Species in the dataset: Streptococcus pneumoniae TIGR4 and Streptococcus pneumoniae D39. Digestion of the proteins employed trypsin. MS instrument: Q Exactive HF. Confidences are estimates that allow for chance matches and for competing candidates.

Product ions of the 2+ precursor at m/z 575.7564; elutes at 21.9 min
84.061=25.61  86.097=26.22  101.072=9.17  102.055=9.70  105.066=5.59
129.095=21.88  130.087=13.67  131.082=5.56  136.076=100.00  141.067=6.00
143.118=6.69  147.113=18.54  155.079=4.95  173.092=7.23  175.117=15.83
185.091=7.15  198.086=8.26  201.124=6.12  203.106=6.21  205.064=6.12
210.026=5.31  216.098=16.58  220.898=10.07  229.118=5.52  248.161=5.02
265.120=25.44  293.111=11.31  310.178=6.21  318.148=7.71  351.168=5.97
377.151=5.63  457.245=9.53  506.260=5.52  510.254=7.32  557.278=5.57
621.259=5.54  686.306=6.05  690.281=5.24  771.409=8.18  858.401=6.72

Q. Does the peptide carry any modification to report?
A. None to report.

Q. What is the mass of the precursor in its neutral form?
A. 1149.498 Da; that is (m/z − 1.00728) times 2.

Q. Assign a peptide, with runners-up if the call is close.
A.
1. YETANDFYK: 0.99

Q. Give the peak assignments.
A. imm. Y = 136.076, a2 = 265.120, y1 = 147.113, y1-NH3 = 130.087, b2 = 293.111, imm. E = 102.055, y3 = 457.245, int. TA = 173.092, y7 = 858.401, y2 = 310.178, y5 = 686.306

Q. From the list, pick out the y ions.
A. y1, y2, y3, y5 and y7.

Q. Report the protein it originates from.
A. Phosphoenolpyruvate carboxylase (ppc, Q04KL8, Streptococcus pneumoniae), residues 348 to 356.